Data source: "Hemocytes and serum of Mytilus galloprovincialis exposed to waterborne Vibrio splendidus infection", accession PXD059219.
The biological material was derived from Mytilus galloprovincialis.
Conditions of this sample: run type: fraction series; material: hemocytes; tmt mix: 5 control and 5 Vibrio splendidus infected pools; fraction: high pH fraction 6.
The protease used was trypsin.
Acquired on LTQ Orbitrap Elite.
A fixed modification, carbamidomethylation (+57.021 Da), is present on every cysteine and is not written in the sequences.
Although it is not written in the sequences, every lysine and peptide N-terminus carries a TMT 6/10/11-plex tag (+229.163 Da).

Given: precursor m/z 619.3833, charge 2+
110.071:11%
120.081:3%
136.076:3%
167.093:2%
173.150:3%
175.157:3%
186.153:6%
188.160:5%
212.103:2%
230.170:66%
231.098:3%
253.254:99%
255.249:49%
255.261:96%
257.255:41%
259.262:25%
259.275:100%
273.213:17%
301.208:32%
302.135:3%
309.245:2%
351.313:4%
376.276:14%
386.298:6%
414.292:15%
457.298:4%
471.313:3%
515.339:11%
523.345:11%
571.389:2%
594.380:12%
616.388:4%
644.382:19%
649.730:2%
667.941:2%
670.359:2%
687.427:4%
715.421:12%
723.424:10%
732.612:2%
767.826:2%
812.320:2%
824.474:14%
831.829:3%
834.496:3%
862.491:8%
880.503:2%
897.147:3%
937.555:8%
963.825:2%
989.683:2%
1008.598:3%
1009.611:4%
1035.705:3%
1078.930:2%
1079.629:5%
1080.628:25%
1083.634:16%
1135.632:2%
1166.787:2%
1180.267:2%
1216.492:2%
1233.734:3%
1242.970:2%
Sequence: AITEAFK - almost certain, 99%
Mods: only the fixed ones; Theoretical neutral mass: 1236.7484 Da; Matched intensity: 33%; Order not shown by the fragments: none
Fragment assignments: 120.08 = imm F; 230.17 = whole tag; 273.21 = a1; 301.21 = b1; 302.14 = int. TEA; 376.28 = y1; 386.30 = a2; 414.29 = b2; 515.34 = b3; 523.35 = y2; 594.38 = y3; 616.39 = a4; 644.38 = b4; 687.43 = a5; 715.42 = b5; 723.42 = y4; 824.47 = y5; 834.50 = a6; 862.49 = b6; 937.56 = y6